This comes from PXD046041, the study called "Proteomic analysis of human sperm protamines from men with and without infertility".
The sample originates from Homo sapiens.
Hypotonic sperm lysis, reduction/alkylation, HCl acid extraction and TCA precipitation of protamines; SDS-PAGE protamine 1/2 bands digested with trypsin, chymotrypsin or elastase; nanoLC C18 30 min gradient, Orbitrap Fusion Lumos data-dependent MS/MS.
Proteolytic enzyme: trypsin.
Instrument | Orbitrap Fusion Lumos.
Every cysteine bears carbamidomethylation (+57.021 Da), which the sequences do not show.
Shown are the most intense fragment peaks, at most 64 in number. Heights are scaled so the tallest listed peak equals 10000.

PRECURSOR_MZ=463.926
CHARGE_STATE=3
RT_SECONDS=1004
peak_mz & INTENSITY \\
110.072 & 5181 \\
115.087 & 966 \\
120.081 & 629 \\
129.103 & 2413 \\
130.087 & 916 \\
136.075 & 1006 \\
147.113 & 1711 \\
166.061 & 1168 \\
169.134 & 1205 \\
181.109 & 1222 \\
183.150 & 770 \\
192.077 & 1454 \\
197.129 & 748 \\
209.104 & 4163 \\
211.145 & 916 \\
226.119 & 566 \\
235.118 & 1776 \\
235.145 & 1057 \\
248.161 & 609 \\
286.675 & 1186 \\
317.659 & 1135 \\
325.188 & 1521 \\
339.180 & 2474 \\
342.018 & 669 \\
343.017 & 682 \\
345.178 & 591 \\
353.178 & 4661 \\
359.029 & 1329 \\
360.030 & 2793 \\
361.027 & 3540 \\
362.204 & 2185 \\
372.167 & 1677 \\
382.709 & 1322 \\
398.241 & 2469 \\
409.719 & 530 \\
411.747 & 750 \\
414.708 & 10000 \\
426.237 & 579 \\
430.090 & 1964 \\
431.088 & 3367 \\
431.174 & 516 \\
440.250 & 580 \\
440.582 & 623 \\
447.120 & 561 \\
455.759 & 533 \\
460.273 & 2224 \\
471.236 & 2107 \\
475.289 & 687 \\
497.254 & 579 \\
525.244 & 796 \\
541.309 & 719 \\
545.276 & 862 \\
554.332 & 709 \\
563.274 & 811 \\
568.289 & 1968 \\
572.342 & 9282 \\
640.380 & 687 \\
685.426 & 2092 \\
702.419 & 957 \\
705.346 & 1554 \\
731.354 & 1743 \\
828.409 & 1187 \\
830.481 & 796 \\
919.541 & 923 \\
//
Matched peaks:
147.113,y1
248.161,y2
362.204,y3
475.289,y4
572.342,y5
286.675,y5^2+
685.426,y6
411.747,y7^2+
919.541,y8
460.273,y8^2+
440.250,y11^3+
209.104,b2
372.167,b3
471.236,b4
568.289,b5
705.346,b6
353.178,b6^2+
409.719,b7^2+
129.103,y1-H2O
130.087,y1-NH3
345.178,y3-NH3
554.332,y5-H2O
181.109,a2
183.150,int. LP-CO
211.145,int. LP
235.118,int. PH
325.188,int. PIN
426.237,int. PINT
497.254,int. HYVP
110.072,Imm-H
136.075,Imm-Y
440.582,y11^3+ isotope
Best candidate: AHYVPHLPINTK
How sure: very high
Not ruled out: none
Modifications: none
Share of listed intensity explained: 54%
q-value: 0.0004
Source protein: Stabilizer of axonemal microtubules 1 (SAXO1, Q8IYX7)
Location: 376-387
Taxon: Homo sapiens
Likely interfering peptide: VPWM(ox)PPGK [z=2] - b2 197.129, y4 398.241, y5 545.276, y6 731.354, y7 828.409